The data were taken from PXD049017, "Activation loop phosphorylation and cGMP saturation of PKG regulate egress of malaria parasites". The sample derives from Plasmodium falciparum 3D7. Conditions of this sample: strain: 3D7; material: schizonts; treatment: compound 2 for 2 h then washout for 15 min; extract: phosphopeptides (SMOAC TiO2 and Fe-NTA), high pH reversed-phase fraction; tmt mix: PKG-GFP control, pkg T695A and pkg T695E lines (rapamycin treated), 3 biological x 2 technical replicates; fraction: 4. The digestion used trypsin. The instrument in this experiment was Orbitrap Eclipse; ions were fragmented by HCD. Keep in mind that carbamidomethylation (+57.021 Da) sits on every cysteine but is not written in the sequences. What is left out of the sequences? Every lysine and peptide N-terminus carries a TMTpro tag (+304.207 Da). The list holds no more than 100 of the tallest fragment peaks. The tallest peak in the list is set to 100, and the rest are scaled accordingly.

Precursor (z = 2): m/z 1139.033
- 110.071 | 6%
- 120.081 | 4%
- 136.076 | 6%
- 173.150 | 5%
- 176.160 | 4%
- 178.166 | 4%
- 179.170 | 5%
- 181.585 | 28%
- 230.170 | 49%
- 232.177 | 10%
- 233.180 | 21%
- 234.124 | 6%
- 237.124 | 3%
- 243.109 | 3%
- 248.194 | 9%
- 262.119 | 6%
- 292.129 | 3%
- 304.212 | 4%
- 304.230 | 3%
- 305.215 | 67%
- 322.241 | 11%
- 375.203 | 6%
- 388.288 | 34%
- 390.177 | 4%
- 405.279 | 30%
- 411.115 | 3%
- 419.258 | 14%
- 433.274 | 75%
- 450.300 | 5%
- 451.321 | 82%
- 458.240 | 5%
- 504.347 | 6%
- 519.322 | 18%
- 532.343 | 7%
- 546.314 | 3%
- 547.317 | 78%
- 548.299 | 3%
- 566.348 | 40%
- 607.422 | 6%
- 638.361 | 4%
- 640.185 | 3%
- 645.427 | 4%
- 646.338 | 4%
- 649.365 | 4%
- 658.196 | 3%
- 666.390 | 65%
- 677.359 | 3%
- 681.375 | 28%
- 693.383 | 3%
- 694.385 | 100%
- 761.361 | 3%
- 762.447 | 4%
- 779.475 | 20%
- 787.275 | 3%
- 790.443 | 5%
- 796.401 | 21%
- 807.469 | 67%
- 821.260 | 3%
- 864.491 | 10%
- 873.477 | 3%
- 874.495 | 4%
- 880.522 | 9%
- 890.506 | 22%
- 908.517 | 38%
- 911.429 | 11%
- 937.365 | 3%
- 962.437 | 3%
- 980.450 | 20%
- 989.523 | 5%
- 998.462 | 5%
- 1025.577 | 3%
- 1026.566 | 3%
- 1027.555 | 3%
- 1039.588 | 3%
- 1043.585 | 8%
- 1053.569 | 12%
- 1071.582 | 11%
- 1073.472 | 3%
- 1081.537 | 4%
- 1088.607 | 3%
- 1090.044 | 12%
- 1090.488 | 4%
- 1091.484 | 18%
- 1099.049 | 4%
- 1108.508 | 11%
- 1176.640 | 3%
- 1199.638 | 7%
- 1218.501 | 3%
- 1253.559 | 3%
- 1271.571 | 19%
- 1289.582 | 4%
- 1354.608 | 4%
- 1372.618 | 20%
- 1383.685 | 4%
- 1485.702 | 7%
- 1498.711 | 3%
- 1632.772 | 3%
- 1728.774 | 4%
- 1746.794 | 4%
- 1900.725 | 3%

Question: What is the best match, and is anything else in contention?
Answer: QNFLTYQS(ph)DDDDK (confident)

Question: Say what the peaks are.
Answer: 120.081 = Imm-F, 136.076 = Imm-Y, 234.124 = internal NF-28, 262.119 = internal NF, 292.129 = internal YQ, 305.215 = whole tag, 375.203 = internal NFL, 405.279 = a1, 433.274 = b1, 451.321 = y1, 519.322 = a2, 547.317 = b2, 566.348 = y2, 666.390 = a3, 677.359 = b3-17, 681.375 = y3, 694.385 = b3, 779.475 = a4, 790.443 = b4-17, 796.401 = y4, 807.469 = b4, 880.522 = a5, 890.506 = b5-18, 908.517 = b5, 911.429 = y5, 980.450 = y6-98, 1043.585 = a6, 1053.569 = b6-18, 1071.582 = b6, 1090.044 = prec-98(2+), 1108.508 = y7-98, 1199.638 = b7, 1271.571 = y8-98, 1372.618 = y9-98, 1383.685 = b9-98, 1485.702 = y10-98, 1498.711 = b10-98, 1632.772 = y11-98, 1728.774 = b12-98

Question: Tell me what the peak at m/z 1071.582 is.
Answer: It is b6 at m/z 1071.582: the first 6 residues (QNFLTY), charge 1+.

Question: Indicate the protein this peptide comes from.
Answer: Uncharacterized protein (PF3D7_0703200, Q8IC38), residues 1449 to 1461.